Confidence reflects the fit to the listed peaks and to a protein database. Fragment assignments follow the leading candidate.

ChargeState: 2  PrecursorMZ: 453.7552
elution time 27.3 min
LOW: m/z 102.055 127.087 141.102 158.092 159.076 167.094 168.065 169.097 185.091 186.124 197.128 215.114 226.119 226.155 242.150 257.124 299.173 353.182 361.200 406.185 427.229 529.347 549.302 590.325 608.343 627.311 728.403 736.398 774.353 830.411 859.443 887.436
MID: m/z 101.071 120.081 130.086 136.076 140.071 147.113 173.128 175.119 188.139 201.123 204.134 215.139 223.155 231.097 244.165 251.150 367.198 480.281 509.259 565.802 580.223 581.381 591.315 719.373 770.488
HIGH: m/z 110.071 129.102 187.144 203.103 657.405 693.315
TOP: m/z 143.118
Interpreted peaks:
ion	m/z
y1+	147.11
y2+	204.13
y3+	367.20
y4+	480.28
y5+	608.34
y6+	736.40
b2+	299.17
b3+	427.23
y1-H2O+	129.10
y1-NH3+	130.09
y2-H2O+	186.12
y5-NH3+	591.32
y6-NH3+	719.37
a1+	143.12
Imm-Q	101.07
Imm-Y	136.08
Call: [+57.0215]-IQQLYGK
Confidence: good
Mass error: -1.3 ppm | Backbone bonds with an ion: 6 of 6 | Source protein: Matrix metallopeptidase 26 (MMP26, A0A3Q2I1S9) | Protein positions: 248-254 | Taxon: Equus caballus | Measured neutral mass: 905.496 Da

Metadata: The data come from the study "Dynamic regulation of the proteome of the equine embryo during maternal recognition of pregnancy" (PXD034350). The sample comes from Equus caballus. Conditions of this sample: material: embryo (conceptus). The protease here was trypsin. The instrument in this experiment was Q Exactive HF; ions were fragmented by HCD.